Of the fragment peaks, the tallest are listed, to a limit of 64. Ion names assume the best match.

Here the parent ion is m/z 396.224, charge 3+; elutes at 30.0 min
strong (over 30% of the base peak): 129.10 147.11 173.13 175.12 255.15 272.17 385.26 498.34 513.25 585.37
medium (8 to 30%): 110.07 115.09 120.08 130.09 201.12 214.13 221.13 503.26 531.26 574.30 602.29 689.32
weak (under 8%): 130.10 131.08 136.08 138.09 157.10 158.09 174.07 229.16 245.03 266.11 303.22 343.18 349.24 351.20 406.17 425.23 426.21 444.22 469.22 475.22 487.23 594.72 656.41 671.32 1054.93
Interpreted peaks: [(158.09, "y1-NH3"), (173.13, "internal-SI-CO"), (175.12, "y1"), (201.12, "internal-SI"), (214.13, "b2"), (255.15, "y2-NH3"), (272.17, "y2"), (343.18, "b3"), (385.26, "y3"), (426.21, "b4-H2O"), (444.22, "b4"), (498.34, "y4"), (503.26, "a5"), (531.26, "b5"), (574.30, "a6"), (585.37, "y5"), (602.29, "b6"), (656.41, "y6"), (671.32, "b7-H2O"), (689.32, "b7")]
Potential peptides:
* RGQ(+0.98)TSASILPR, probability 99%
Elemental formula: C49H87N17O17; Calculated monoisotopic mass: 1185.6466 Da; Explained intensity: 66%; Taxon: Homo sapiens

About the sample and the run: Taxonomy: Homo sapiens. Enzymatic digestion was performed using trypsin. How were the ions fragmented? By HCD.